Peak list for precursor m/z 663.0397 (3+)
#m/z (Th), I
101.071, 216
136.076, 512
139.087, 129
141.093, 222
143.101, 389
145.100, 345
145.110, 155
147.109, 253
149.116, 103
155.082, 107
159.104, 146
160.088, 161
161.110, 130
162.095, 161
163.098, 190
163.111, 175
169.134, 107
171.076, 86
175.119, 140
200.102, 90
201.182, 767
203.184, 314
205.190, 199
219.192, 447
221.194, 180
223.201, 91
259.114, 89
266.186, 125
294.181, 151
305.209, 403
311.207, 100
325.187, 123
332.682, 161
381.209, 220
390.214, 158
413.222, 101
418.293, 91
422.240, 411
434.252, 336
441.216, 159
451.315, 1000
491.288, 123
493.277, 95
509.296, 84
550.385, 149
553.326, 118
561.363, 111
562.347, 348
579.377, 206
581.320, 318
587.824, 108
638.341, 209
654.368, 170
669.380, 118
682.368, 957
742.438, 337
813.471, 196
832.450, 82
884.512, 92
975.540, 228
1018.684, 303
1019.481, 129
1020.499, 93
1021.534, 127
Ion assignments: 451.315 [y1 +K(itraq8)] | 579.377 [y2 +Q] | 742.438 [y3 +Y] | 813.471 [y4 +A] | 884.512 [y5 +A] | 434.252 [b1 +(itraq8)-E] | 581.320 [b2 +F] | 682.368 [b3 +T] | 975.540 [b6 +PPV] | 561.363 [y2-18] | 562.347 [y2-17] | 553.326 [a2] | 654.368 [a3] | 294.181 [internal PPV] | 325.187 [internal PVQ] | 422.240 [internal PPVQ] | 493.277 [internal PPVQA] | 101.071 [immonium Q] | 136.076 [immonium Y] | 305.209 [intact tag]
Best candidate: (itraq8)-EFTPPVQAAYQK(itraq8)
Conf.: 99%
Also possible: none
Mods: an iTRAQ 8-plex tag on the N-terminus and an iTRAQ 8-plex tag on K12
Formula: C78[13C]14H143N21[15N]2O25
Monoisotopic mass: 1986.1036 Da
Precursor error: -3.2 ppm
Intensity explained: 45%
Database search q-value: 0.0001
Protein: Hemoglobin subunit beta (HBB, P68871)
Location: 122-133
Measured neutral mass: 1986.097 Da
Order not fixed by the main ion series: P4-V6

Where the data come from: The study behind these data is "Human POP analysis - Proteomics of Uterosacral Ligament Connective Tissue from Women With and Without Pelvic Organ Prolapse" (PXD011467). Organism of origin: Homo sapiens. Conditions of this sample: material: uterosacral ligament connective tissue. The proteins underwent trypsin digestion. Recorded on Q Exactive.